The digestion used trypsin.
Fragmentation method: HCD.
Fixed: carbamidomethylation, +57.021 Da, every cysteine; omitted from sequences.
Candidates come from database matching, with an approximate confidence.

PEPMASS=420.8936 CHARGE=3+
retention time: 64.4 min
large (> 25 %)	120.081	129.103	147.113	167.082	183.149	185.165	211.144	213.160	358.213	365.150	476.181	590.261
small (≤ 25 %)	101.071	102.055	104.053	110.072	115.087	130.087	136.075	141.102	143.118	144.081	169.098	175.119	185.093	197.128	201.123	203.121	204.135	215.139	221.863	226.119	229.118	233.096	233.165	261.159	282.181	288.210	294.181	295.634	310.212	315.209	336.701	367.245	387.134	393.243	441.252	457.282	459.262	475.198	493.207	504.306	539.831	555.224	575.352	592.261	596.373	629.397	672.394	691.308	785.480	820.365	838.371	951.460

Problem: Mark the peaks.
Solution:
y1: 147.113
y2: 204.135
y4: 493.207
y5: 590.261
y5^2: 295.634
y6: 691.308
y7: 838.371
y8: 951.460
b2: 213.160
b3: 310.212
y1-H2O: 129.103
y1-NH3: 130.087
y4-H2O: 475.198
y4-NH3: 476.181
y7-H2O: 820.365
a2: 185.165
internal-PLF: 358.213
internal-PQ(deam)C: 387.134
internal-PLFT: 459.262
immonium F: 120.081

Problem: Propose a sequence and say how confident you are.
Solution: VIPLFTPQ(deam)CGK
How sure: 99%

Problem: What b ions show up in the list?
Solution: b2 and b3.

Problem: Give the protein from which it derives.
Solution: All-trans-retinol dehydrogenase [NAD(+)] ADH1B (ADH1B, P00325), residues 90 to 100; number of other genes with the same peptide: 1.

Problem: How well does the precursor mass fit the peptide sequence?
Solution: That is an error of +0.5 ppm, since the calculated m/z is 420.8934.

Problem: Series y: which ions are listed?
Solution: y1, y2, y4, y5, y6, y7 and y8.